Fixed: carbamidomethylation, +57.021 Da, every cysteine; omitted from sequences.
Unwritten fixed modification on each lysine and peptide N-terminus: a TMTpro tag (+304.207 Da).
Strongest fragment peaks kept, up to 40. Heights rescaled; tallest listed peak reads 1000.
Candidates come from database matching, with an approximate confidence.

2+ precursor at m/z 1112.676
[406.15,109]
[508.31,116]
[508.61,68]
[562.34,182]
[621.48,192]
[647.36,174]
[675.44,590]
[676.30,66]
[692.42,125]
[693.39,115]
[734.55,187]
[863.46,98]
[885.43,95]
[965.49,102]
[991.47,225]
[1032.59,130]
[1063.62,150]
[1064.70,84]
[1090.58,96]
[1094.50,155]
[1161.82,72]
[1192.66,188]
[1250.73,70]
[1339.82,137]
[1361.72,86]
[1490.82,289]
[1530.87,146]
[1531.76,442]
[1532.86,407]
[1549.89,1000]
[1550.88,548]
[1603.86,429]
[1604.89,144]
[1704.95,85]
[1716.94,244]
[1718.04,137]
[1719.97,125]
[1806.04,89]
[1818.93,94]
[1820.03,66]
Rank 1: TVGLPLFESLEILGK (prob. 99%)
Theoretical neutral mass: 2223.3376 Da
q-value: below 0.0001
Source protein: Glutamate--tRNA ligase (gltX, A0A291QH24)
Location: 462-476
Taxon: Streptomyces formicae
Measured neutral mass: 2223.337 Da
Marked peaks:
508.31: y2
621.48: y3
734.55: y4
863.46: y5
1063.62: y7
1192.66: y8
1339.82: y9
1549.89: y11
1719.97: y13
1818.93: y14
406.15: b1
562.34: b3
675.44: b4
885.43: b6
1032.59: b7
1161.82: b8
1361.72: b10
1490.82: b11
1603.86: b12
1716.94: b13
647.36: a4
676.30: b4 13C
1064.70: y7 13C
1550.88: y11 13C
1604.89: b12 13C
1718.04: b13 13C
1820.03: y14 13C

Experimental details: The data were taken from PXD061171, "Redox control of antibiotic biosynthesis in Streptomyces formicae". Sample: Streptomyces formicae. The sample: material: whole-cell biomass; medium: SFM agar; time: 5 days growth. Digestion enzyme: trypsin. The measurements used Orbitrap Eclipse as the mass spectrometer and CID for fragmentation. Fragments were measured at unit resolution, so match them within 0.5 m/z.